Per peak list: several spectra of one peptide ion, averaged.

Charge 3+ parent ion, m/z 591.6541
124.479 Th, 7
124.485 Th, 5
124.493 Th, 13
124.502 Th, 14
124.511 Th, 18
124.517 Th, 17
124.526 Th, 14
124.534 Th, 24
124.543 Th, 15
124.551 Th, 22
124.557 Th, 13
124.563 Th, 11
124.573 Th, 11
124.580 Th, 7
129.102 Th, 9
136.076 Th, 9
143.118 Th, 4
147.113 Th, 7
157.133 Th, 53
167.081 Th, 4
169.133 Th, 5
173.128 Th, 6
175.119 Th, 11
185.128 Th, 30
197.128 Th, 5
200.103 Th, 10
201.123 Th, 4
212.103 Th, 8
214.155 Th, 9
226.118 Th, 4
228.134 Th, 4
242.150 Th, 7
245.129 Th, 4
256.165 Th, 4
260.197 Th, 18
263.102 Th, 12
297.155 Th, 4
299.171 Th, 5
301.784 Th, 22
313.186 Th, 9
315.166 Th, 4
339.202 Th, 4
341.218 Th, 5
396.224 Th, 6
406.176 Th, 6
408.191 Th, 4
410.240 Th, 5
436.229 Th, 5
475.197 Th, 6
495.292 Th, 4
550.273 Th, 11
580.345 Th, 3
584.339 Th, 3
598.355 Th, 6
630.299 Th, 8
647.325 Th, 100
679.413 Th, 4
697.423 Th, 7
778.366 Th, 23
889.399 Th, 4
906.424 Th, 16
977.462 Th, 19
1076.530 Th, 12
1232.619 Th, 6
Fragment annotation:
175.12  y1 +R
436.23  y3 +FN
550.27  y4 +N
647.33  y5 +P
778.37  y6 +M
906.42  y7 +Q
977.46  y8 +A
1076.53  y9 +V
1232.62  y11 +GV
185.13  b2 +AI
341.22  b4 +VG
598.36  b7 +SIG
697.42  b8 +V
630.30  y5-NH3
889.40  y7-NH3
410.24  b5-H2O
580.35  b7-H2O
679.41  b8-H2O
157.13  a2
173.13  SI-CO internal
200.10  AQ internal
201.12  SI internal
212.10  PN internal
256.17  GVV internal
299.17  VAQ internal
315.17  GSIG internal
Likeliest peptide: AIVGSIGVVAQMPNFNR
Match probability: 0.99
Formula: C78H129N23O22S
Bonds covered: 12 of 16
Source protein: Probable protease SohB (sohB, P0AG14)
Species: Escherichia coli
Residues whose order the peaks leave open: A1-I2, V3-G4, S5-I6, F15-N16

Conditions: The sample comes from Escherichia coli. Fragmentation technique: HCD.